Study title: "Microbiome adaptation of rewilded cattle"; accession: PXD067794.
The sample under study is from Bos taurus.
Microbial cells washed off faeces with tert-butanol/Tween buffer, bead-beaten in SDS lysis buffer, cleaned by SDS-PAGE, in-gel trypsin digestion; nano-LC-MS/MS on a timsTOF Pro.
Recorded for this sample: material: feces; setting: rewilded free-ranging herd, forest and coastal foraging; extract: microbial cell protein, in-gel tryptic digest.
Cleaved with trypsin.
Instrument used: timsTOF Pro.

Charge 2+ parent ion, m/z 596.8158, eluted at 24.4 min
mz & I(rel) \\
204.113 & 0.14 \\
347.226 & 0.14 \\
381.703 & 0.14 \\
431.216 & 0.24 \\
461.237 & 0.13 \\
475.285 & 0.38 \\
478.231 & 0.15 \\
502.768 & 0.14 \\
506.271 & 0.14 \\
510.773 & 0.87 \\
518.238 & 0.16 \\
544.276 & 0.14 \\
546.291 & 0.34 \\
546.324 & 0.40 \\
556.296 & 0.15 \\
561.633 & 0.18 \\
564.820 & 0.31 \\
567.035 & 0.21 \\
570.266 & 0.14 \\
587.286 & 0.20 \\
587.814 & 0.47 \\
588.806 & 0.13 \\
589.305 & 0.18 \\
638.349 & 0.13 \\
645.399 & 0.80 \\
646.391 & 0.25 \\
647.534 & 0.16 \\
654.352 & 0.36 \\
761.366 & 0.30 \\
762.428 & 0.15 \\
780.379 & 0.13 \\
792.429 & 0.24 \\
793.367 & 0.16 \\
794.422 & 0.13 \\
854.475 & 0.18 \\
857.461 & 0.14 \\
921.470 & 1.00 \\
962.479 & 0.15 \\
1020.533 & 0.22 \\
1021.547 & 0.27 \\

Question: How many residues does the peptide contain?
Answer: Residues: 11.

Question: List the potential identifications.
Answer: TAVEM(ox)VAQISK
Probability: 0.99
Not ruled out: none

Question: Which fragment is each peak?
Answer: y3 = 347.226, y8++ = 461.237, y4 = 475.285, y9++ = 510.773, y10++ = 546.291, y5 = 546.324, p-CH4SO++ = 564.820, p-H2O++ = 587.814, y6 = 645.399, y7 = 792.429, y8 = 921.470, y9 = 1020.533

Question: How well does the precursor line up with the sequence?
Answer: The expected m/z is 596.8157, making the error +0.1 ppm.